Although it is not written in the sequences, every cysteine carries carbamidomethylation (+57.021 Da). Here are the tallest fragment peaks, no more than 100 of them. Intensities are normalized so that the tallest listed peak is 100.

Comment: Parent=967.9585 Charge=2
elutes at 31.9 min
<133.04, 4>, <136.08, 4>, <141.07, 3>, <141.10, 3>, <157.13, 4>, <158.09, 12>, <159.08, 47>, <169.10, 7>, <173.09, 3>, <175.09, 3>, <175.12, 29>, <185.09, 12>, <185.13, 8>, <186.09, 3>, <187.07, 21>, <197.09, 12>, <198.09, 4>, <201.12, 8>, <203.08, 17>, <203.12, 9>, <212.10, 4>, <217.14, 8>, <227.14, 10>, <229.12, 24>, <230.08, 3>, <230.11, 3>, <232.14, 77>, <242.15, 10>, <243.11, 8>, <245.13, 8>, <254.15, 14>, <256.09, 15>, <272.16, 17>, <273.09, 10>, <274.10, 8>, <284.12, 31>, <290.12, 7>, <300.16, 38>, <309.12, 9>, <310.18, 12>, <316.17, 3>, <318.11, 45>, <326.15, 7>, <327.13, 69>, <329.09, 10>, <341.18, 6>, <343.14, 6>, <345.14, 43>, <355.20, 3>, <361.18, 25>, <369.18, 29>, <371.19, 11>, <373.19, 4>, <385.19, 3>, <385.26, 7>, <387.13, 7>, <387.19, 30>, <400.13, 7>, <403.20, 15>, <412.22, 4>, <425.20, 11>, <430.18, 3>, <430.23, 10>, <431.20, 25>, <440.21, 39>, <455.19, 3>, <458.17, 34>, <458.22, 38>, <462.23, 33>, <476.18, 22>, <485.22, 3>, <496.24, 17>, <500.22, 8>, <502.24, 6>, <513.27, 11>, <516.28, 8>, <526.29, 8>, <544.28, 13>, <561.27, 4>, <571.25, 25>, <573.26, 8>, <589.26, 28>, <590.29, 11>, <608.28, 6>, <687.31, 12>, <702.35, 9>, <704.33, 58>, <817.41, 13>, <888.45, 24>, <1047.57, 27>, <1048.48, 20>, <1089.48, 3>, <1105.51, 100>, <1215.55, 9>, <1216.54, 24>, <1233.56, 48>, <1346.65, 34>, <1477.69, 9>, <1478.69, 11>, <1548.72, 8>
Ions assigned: 133.04 imm C(cam); 141.07 b2-H2O; 157.13 AI-CO internal; 158.09 y1-NH3; 159.08 b2; 175.09 AM-CO internal; 175.12 y1; 185.13 AI internal; 186.09 QG internal; 187.07 DA internal; 201.12 ID-CO internal; 203.08 AM internal; 212.10 QT-H2O internal; 217.14 ML-CO internal; 229.12 ID internal; 230.11 QT internal; 232.14 y2; 242.15 LQ internal; 243.11 NQ internal; 245.13 ML internal; 254.15 b3-H2O; 272.16 b3; 300.16 AID internal; 316.17 AML internal; 318.11 DAM internal; 361.18 y3; 369.18 b4-H2O; 371.19 AIDA internal; 373.19 MLQ internal; 387.19 b4; 430.23 a5; 431.20 IDAM internal; 440.21 b5-H2O; 458.22 b5; 462.23 y4; 561.27 a6; 571.25 b6-H2O; 573.26 y5-NH3; 589.26 b6; 590.29 y5; 608.28 y11-H2O²⁺; 687.31 y6-NH3; 702.35 b7; 704.33 y6; 817.41 y7; 888.45 y8; 1048.48 y9; 1105.51 y10; 1215.55 y11-H2O; 1216.54 y11-NH3; 1233.56 y11; 1346.65 y12; 1477.69 y13; 1478.69 y13 M+1; 1548.72 y14
First choice: SAIDAMLQGCAINQTEGR
Estimated confidence: 0.99
Mods: only the fixed ones; Monoisotopic mass: 1933.8986 Da; Precursor mass error: +2.0 ppm; Cleavages seen: 16 of 17; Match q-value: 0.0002; From protein: Glucose-6-phosphate isomerase (pgi, A0AAW4B3J3); Neutral mass: 1933.902 Da

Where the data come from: Species sampled: Vibrio anguillarum. Digestion enzyme: trypsin. Mass spectrometer: Q Exactive. Fragmentation method: HCD.